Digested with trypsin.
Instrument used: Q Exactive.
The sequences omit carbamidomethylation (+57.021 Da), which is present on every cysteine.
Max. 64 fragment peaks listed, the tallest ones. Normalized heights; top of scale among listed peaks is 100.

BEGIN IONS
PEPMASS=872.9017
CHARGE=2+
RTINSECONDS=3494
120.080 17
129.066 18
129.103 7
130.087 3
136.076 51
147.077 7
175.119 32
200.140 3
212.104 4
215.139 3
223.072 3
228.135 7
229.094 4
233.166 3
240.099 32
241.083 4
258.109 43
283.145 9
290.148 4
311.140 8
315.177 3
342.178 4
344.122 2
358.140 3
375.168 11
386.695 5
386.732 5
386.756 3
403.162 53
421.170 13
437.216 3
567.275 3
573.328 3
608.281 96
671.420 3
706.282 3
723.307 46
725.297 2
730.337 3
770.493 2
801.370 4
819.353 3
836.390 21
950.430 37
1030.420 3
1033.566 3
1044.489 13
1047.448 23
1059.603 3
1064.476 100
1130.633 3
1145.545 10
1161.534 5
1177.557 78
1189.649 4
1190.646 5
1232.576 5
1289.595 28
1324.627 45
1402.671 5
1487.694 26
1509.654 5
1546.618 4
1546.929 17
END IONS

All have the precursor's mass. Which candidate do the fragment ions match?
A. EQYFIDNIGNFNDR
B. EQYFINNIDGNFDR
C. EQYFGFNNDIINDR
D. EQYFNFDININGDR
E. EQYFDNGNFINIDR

It is B, EQYFINNIDGNFDR. Matched b and y ions by option: 8 for A, 13 for B, 7 for C, 7 for D and 7 for E.

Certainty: almost certain, 99%
Annotation: 120.080: imm. F | 136.076: imm. Y | 175.119: y1 | 200.140: int(IN-CO) | 228.135: int(IN) | 229.094: int(NN) | 240.099: b2-H2O | 241.083: b2-NH3 | 258.109: b2 | 283.145: int(YF-CO) | 290.148: y2 | 311.140: int(YF) | 342.178: int(INN) | 403.162: b3-H2O | 421.170: b3 | 437.216: y3 | 608.281: y5 | 706.282: y6-NH3 | 723.307: y6 | 836.390: y7 | 950.430: y8 | 1047.448: y9-NH3 | 1064.476: y9 | 1177.557: y10 | 1324.627: y11 | 1487.694: y12